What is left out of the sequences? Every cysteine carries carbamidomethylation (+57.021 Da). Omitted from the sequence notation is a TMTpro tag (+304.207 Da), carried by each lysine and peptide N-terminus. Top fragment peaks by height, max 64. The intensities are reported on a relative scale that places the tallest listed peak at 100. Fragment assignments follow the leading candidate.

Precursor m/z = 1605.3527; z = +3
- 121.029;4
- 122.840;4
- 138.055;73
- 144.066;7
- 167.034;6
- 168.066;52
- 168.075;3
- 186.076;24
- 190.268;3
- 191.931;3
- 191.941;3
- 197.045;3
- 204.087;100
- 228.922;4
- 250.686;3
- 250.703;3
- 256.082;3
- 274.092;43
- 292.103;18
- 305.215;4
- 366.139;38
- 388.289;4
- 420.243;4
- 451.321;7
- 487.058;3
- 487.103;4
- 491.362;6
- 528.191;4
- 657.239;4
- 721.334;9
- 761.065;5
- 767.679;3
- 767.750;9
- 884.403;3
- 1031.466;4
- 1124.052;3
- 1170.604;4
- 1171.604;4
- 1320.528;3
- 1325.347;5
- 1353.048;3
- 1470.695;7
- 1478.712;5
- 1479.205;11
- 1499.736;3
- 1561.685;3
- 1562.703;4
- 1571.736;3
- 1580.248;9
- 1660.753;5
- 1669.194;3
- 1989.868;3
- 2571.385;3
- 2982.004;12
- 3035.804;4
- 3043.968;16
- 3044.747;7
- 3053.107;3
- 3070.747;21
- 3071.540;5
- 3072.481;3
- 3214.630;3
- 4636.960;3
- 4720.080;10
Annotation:
mz,ion
451.321,y1 +K
420.243,b1 +D
721.334,b4 +EGD
884.403,b5 +Y
1031.466,b6 +F
1320.528,b8 +CE
1561.685,b10 +LQ
1660.753,b11 +V
1989.868,b15
138.055,oxonium HexNAc fragment
144.066,oxonium HexNAc fragment
168.066,oxonium HexNAc-2H2O
186.076,oxonium HexNAc-H2O
204.087,oxonium HexNAc
366.139,oxonium HexHexNAc
528.191,oxonium Hex2HexNAc
1478.712,Y0++
1580.248,Y1++
305.215,cleaved tag
1479.205,Y0++ M+1
Assignment: DEGDYFCELQVSGANPMSSNK with an N-glycan of about 1858 Da, composition not settled (prob. 90%)
Neutral mass: 4813.036 Da

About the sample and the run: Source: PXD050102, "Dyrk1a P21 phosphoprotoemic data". Organism of origin: Mus musculus. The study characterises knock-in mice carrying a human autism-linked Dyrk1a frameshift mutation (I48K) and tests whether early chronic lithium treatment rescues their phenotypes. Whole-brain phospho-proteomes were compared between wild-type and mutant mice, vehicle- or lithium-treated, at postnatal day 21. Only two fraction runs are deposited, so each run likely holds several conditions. Sample details: material: whole brain; time: postnatal day 21; extract: phosphopeptide immunoaffinity enrichment. The peptides result from digestion with trypsin. Instrument: Orbitrap Fusion; fragmentation: HCD.